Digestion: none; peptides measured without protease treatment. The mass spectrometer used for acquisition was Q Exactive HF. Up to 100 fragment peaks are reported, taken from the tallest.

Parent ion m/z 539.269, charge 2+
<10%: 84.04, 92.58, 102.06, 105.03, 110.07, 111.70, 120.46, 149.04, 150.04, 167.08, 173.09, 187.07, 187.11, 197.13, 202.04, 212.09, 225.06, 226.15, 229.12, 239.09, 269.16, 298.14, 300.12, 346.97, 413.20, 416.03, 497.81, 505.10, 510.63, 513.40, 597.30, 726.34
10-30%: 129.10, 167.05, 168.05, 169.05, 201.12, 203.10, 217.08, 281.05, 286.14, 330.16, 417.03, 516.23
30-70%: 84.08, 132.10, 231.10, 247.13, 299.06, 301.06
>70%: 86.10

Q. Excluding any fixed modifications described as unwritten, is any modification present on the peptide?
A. No, none.

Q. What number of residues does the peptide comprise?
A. 10 residues.

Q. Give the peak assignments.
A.
imm(E-H2O): 84.04
imm(L/I): 86.10
imm(E): 102.06
y1: 132.10
a2: 203.10
y2-H2O: 229.12
b2: 231.10
y2: 247.13
int. EVG: 286.14
b3: 330.16
b5: 516.23

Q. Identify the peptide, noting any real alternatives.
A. TEVGEITTDL
ID confidence: confident, 99%

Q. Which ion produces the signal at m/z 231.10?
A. Assignment for m/z 231.10: b2, i.e. the first 2 residues (TE), charge 1+.

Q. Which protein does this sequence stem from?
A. FACT complex subunit SPT16 (SUPT16H, Q9Y5B9), residues 742 to 751.